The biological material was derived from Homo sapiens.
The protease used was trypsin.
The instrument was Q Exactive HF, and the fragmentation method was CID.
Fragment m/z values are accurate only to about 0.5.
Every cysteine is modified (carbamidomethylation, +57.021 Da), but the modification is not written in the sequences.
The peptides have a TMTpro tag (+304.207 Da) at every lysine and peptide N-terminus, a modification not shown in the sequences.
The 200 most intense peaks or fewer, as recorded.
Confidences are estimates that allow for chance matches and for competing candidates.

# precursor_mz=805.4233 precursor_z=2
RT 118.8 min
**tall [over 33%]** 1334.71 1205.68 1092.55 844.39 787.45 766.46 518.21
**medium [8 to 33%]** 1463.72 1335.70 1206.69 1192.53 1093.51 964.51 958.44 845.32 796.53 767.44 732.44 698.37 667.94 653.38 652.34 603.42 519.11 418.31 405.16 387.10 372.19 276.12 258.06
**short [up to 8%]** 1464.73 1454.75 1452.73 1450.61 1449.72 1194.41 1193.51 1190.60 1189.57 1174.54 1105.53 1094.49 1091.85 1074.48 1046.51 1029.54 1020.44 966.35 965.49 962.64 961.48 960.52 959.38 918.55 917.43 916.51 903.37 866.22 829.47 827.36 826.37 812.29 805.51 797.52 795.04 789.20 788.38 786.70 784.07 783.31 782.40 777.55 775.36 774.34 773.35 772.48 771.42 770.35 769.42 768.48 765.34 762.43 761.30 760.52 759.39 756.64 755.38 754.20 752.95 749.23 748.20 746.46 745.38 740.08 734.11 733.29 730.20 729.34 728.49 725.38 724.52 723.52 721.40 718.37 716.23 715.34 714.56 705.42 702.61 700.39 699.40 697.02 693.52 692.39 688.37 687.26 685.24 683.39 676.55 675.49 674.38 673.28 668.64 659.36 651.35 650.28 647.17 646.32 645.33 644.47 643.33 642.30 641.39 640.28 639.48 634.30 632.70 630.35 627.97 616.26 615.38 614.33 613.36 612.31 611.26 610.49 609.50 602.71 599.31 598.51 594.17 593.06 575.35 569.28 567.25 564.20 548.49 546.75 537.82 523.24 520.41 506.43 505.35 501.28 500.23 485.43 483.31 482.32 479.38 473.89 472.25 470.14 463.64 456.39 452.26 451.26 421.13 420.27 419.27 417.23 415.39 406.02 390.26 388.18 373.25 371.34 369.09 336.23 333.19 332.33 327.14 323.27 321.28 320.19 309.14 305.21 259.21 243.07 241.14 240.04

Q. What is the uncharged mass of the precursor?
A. 1608.832 Da, the result of (m/z minus 1.00728) times 2.

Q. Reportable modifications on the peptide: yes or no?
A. No, nothing to report.

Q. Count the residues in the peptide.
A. Peptide length = 11 residues.

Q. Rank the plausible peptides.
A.
- LSFNPTQLEEQ (near certain)

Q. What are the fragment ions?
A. 276.12 [y2]; 405.16 [y3]; 518.21 [y4]; 646.32 [y5]; 844.39 [y7]; 958.44 [y8]; 1105.53 [y9]; 1192.53 [y10]; 418.31 [b1]; 505.35 [b2]; 652.34 [b3]; 766.46 [b4]; 964.51 [b6]; 1092.55 [b7]; 1205.68 [b8]; 1334.71 [b9]; 1463.72 [b10]; 258.06 [y2-H2O]; 387.10 [y3-H2O]; 500.23 [y4-H2O]; 826.37 [y7-H2O]; 1074.48 [b7-H2O]; 390.26 [a1]; 796.53 [precursor-H2O^2]; 388.18 [y3-H2O+i]; 406.02 [y3+i]; 419.27 [b1+i]; 501.28 [y4-H2O+i]; 519.11 [y4+i]; 647.17 [y5+i]; 767.44 [b4+i]; 845.32 [y7+i]; 959.38 [y8+i]; 965.49 [b6+i]; 1093.51 [b7+i]; 1193.51 [y10+i]; 1206.69 [b8+i]; 1335.70 [b9+i]; 1464.73 [b10+i]

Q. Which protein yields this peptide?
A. Beta-lactoglobulin (LGB, P02754, Bos taurus), residues 165 to 175.

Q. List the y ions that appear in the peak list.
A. y2, y3, y4, y5, y7, y8, y9 and y10.

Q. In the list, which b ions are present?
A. b1, b2, b3, b4, b6, b7, b8, b9 and b10.

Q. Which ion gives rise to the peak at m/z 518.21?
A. Ion: y4. m/z: 518.21. Corresponds to the last 4 residues (LEEQ), charge 1+.